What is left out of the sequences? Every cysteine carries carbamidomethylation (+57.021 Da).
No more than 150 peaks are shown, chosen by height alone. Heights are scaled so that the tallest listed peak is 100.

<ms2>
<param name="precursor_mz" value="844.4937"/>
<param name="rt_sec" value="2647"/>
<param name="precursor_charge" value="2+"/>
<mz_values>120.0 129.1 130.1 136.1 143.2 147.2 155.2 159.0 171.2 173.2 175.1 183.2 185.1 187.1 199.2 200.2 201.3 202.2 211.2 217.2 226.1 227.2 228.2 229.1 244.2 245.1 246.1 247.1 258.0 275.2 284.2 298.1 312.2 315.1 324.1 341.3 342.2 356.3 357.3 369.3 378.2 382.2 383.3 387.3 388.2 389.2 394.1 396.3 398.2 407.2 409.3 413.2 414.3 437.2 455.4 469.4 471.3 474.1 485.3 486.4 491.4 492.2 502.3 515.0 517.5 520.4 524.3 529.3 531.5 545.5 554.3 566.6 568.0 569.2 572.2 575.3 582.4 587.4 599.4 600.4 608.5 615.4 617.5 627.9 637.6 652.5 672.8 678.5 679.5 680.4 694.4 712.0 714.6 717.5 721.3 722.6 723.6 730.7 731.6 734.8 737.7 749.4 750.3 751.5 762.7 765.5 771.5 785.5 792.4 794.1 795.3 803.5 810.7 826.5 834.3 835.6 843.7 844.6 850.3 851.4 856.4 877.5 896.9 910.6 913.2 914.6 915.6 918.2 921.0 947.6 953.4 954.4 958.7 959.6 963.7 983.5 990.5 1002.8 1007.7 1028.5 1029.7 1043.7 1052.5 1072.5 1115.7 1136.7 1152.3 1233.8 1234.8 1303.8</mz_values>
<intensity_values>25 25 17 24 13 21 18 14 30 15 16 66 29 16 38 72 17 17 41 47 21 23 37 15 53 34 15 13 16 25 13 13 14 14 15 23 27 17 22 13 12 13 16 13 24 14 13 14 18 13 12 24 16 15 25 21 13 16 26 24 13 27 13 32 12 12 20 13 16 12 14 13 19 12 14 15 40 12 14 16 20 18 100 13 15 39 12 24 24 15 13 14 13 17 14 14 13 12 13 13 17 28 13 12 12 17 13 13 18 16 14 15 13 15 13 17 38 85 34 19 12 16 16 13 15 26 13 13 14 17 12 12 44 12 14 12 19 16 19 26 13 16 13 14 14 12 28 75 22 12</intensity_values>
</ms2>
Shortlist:
1) MIPIPENQLPVVLPK	very high
Elemental formula: C79H134N18O20S
Calculated monoisotopic mass: 1686.9742 Da
Precursor mass error: -0.8 ppm
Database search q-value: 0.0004
Precursor neutral mass: 1686.973 Da
Order not shown by the fragments: M1-P3, N7-Q8, P10-V12
Fragment matches: y1-H2O (129.1) | y1 (147.2) | a2 (217.2) | y2-NH3 or b2-H2O (227.2) | y2 (244.2) | b3 (342.2) | y3 (357.3) | y11^2 (617.5) | y6 (652.5) | y7 (765.5) | prec-H2O^2 (835.6) | y9 (1007.7) | y10 (1136.7) | y11 (1233.8) | y11+i (1234.8)

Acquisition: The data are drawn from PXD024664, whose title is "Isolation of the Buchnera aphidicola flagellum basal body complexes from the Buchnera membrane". The sample was obtained from Buchnera aphidicola str. APS (Acyrthosiphon pisum). Tests a procedure to isolate flagellum basal body complexes from the membrane of the aphid endosymbiont Buchnera aphidicola. Samples were taken at five successive purification steps (lysate, pH 10, first spin, third spin, final pellet) and analysed by proteomics to follow the enrichment of flagellum-related proteins. Recorded for this sample: strain: APS (symbiont of Acyrthosiphon pisum); material: Buchnera cells isolated from pea aphids; host: Acyrthosiphon pisum line LSR1, 4th instar. The peptides result from digestion with trypsin. Instrument for these spectra: Orbitrap Fusion. Fragments were measured at unit resolution, so match them within 0.5 m/z.